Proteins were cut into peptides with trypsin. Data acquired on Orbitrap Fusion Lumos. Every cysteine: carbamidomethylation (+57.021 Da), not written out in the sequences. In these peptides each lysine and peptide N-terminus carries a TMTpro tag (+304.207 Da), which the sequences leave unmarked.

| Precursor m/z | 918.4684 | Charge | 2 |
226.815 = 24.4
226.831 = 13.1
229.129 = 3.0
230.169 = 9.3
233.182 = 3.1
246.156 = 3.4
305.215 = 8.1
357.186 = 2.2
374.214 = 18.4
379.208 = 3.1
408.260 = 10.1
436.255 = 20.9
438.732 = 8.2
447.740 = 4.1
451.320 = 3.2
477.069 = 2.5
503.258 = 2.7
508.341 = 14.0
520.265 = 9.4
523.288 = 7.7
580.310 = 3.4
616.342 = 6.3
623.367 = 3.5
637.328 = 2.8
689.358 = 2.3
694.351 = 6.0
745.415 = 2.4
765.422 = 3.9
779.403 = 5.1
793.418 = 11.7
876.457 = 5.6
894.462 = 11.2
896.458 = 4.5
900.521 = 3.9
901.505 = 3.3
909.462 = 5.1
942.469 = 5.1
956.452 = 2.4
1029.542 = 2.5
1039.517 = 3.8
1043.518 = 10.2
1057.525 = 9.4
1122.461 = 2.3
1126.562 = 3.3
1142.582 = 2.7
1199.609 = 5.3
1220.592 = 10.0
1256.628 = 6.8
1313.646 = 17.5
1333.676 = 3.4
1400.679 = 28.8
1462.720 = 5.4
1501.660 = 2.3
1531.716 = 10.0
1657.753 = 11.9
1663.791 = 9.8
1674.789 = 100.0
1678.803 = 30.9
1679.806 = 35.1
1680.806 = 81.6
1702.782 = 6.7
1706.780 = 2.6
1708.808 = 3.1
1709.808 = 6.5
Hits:
* MSGGGVTYYLEQAR (confidence 99%)
Modified residues: only the fixed ones
Molecular formula: C74[13C]7H127N19[15N]2O25S
Monoisotopic mass: 1834.9208 Da
Precursor mass error: +0.8 ppm
Matched intensity: 37%
Precursor neutral mass: 1834.922 Da
Order not fixed by the main ion series: A13-R14
Matched peaks:
| m/z | ion |
|---|---|
| 246.156 | y2 |
| 374.214 | y3 |
| 503.258 | y4 |
| 616.342 | y5 |
| 779.403 | y6 |
| 942.469 | y7 |
| 1043.518 | y8 |
| 1142.582 | y9 |
| 1199.609 | y10 |
| 1256.628 | y11 |
| 1313.646 | y12 |
| 1400.679 | y13 |
| 436.255 | b1 |
| 523.288 | b2 |
| 580.310 | b3 |
| 637.328 | b4 |
| 694.351 | b5 |
| 793.418 | b6 |
| 894.462 | b7 |
| 1057.525 | b8 |
| 1220.592 | b9 |
| 1333.676 | b10 |
| 1462.720 | b11 |
| 229.129 | y2-17 |
| 357.186 | y3-17 |
| 876.457 | b7-18 |
| 1039.517 | b8-18 |
| 408.260 | a1 |
| 765.422 | a6 |
| 909.462 | precursor-18^2 |
| 305.215 | intact tag |